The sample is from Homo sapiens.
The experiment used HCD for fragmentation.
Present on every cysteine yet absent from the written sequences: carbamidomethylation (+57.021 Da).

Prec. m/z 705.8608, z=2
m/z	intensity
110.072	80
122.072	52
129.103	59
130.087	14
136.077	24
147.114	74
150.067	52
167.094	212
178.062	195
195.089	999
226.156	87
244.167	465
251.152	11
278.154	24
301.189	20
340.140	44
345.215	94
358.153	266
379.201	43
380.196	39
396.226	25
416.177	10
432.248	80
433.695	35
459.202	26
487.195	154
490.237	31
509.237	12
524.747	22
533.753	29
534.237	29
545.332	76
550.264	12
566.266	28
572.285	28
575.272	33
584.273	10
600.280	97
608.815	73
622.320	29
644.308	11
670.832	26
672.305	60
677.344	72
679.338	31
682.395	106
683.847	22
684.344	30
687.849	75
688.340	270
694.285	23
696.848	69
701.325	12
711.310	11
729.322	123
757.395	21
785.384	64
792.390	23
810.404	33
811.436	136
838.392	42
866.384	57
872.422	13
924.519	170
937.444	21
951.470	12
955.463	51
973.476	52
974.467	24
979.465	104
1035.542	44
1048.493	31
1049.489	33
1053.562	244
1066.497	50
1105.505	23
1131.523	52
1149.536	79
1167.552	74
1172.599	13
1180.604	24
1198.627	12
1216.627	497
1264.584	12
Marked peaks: 147.11: y1+, 244.17: y2+, 345.22: y3+, 432.25: y4+, 545.33: y5+, 682.40: y6+, 811.44: y7+, 924.52: y8+, 1053.56: y9+, 1216.63: y10+, 608.82: y10++, 677.34: y11++, 195.09: b2+, 358.15: b3+, 487.20: b4+, 600.28: b5+, 729.32: b6+, 866.38: b7+, 433.70: b7++, 979.47: b8+, 490.24: b8++, 1066.50: b9+, 533.75: b9++, 1167.55: b10+, 584.27: b10++, 129.10: y1-H2O+, 130.09: y1-NH3+, 226.16: y2-H2O+, 1035.54: y9-H2O+, 340.14: b3-H2O+, 711.31: b6-H2O+, 1048.49: b9-H2O+, 524.75: b9-H2O++, 1149.54: b10-H2O+, 575.27: b10-H2O++, 167.09: a2+, 459.20: a4+, 572.29: a5+, 701.33: a6+, 838.39: a7+, 951.47: a8+, 696.85: precursor-H2O++, 251.15: internal HL, 380.20: internal LEH, 509.24: internal ELEH, 110.07: imm. H, 136.08: imm. Y, 1049.49: b9-H2O+ 13C
What it could be:
  GHYELEHLSTPK (99%)
Modified residues: none
Chemical formula: C63H95N17O20
Monoisotopic mass: 1409.6939 Da
Mass error: +9.3 ppm
Share of listed intensity explained: 77%
Bond coverage: 11 of 11
Source protein: Snurportin-1 (SNUPN, O95149)
Residues: 332-343
Organism: Homo sapiens